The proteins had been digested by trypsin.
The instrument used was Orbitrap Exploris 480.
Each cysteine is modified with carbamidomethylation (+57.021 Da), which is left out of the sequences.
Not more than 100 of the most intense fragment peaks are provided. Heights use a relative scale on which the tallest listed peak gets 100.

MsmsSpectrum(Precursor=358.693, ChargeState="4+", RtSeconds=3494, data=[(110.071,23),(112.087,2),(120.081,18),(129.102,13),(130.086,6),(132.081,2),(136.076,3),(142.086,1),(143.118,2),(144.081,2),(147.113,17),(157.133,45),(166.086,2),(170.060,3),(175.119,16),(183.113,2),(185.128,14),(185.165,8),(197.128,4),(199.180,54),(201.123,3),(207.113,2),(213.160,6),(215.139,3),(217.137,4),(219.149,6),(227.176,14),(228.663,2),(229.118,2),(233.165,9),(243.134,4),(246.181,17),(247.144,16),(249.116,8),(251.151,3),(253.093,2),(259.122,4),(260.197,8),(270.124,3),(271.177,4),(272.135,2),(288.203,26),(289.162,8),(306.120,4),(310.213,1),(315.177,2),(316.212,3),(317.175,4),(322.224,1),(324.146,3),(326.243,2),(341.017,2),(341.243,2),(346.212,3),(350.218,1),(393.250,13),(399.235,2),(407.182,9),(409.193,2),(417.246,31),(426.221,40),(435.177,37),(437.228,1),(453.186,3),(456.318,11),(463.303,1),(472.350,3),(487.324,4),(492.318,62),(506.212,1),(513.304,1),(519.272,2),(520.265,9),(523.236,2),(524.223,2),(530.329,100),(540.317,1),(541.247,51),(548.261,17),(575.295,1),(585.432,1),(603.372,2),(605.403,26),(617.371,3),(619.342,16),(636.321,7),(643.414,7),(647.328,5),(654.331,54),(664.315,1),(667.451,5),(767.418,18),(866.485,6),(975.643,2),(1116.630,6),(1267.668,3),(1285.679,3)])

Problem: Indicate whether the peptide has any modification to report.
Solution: None to report.

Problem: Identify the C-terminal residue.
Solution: Arginine, written R.

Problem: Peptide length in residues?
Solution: The peptide is 11 residues long.

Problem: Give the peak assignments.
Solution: y(1) +R at 175.119; y(2) +N at 289.162; y(3) +H at 426.221; y(4) +D at 541.247; y(5) +L at 654.331; y(6) +I at 767.418; y(7) +V at 866.485; y(9) +HL at 1116.630; b(3) +EWH at 453.186; y(2)-17 at 272.135; y(3)-17 at 409.193; y(4)-18 at 523.236; y(4)-17 at 524.223; y(5)-18 at 636.321; y(10)-17 at 1285.679; b(3)-18 at 435.177; b(4)-18 at 548.261; b(5)-18 at 647.328; int LVI at 326.243; int HLV at 350.218; int WHL at 437.228; int HLVI at 463.303; H immonium at 110.071; R-17 immonium at 112.087

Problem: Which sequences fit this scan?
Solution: EWHLVILDHNR (confident)

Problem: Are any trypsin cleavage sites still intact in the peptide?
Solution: There are none.